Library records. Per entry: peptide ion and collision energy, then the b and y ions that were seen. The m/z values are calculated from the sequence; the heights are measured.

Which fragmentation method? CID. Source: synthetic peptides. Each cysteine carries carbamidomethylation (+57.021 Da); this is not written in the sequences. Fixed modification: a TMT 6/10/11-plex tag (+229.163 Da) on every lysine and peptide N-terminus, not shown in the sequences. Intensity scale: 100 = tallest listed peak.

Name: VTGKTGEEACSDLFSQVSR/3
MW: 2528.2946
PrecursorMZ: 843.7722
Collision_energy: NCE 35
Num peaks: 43
262.15 2 y2
329.24 13 b1
361.22 2 y3
422.79 8 b4(2+)
430.29 6 b2
473.31 9 b5(2+)
476.25 1 y8(2+)
487.31 3 b3
489.28 5 y4
501.82 5 b6(2+)
566.34 32 b7(2+)
576.31 17 y5
599.78 1 y10(2+)
630.86 50 b8(2+)
666.38 26 b9(2+)
723.38 21 y6
746.40 27 b10(2+)
789.91 9 b11(2+)
792.85 5 y14(2+)
836.46 37 y7
847.43 100 b12(2+)
903.97 60 b13(2+)
945.61 3 b5
951.49 12 y8
977.50 30 b14(2+)
1002.63 2 b6
1021.02 11 b15(2+)
1022.00 12 y16(2+)
1038.52 19 y9
1050.52 20 y17(2+)
1085.05 18 b16(2+)
1101.04 74 y18(2+)
1131.68 3 b7
1134.58 13 b17(2+)
1178.10 26 b18(2+)
1198.55 16 y10
1260.72 3 b8
1269.59 24 y11
1331.76 2 b9
1398.63 12 y12
1527.67 2 y13
1584.70 4 y14
1685.74 4 y15

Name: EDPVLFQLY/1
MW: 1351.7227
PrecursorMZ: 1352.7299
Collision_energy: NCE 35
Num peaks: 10
474.24 36 b2
571.29 3 b3
670.36 20 b4
782.44 1 y6
783.45 37 b5
879.50 8 y7
930.51 38 b6
994.52 3 y8
1058.57 86 b7
1171.66 100 b8

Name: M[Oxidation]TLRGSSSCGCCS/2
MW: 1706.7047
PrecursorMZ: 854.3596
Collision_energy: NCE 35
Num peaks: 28
266.08 6 y2
377.21 10 b1
426.11 14 y3
478.25 7 b2
483.13 3 y4
533.28 1 b8(2+)
591.34 12 b3
613.30 8 b9(2+)
641.81 11 b10(2+)
643.16 29 y5
666.26 6 y12(2+)
721.82 39 b11(2+)
730.20 33 y6
747.44 31 b4
801.84 100 b12(2+)
804.46 51 b5
817.23 24 y7
891.49 4 b6
904.26 6 y8
961.28 26 y9
978.52 6 b7
1065.56 18 b8
1117.38 19 y10
1225.59 7 b9
1230.47 21 y11
1282.61 1 b10
1331.51 26 y12
1442.64 8 b11